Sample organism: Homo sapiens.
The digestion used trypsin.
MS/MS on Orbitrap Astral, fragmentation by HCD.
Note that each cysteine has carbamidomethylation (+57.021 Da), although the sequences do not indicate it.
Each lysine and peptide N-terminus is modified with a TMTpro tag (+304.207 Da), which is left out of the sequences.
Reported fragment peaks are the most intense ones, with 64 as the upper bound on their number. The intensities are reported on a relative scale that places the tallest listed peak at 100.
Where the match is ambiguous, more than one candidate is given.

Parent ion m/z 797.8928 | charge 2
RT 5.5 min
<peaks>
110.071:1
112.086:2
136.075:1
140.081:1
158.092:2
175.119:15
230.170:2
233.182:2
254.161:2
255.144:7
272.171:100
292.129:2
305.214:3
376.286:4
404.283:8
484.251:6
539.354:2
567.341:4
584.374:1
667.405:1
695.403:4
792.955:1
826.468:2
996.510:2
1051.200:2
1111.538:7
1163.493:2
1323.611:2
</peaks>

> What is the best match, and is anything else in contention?
#1 VYQWDDPDPR | high, 99%

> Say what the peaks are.
272.171 -> y2, 175.119 -> y1, 404.283 -> b1, 255.144 -> y2-NH3, 1111.538 -> b6, 484.251 -> y4, 376.286 -> a1, 695.403 -> b3, 567.341 -> b2, 305.214 -> tag ion, 112.086 -> immonium R-NH3, 254.161 -> y2-H2O, 1323.611 -> b8, 158.092 -> y1-NH3, 539.354 -> a2, 996.510 -> b5, 292.129 -> int YQ, 136.075 -> immonium Y, 667.405 -> a3

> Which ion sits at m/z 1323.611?
The ion at m/z 1323.611 is b8, corresponding to the first 8 residues (VYQWDDPD), charge 1+.

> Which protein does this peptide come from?
Fatty acid synthase (FASN, P49327), residues 958 to 967.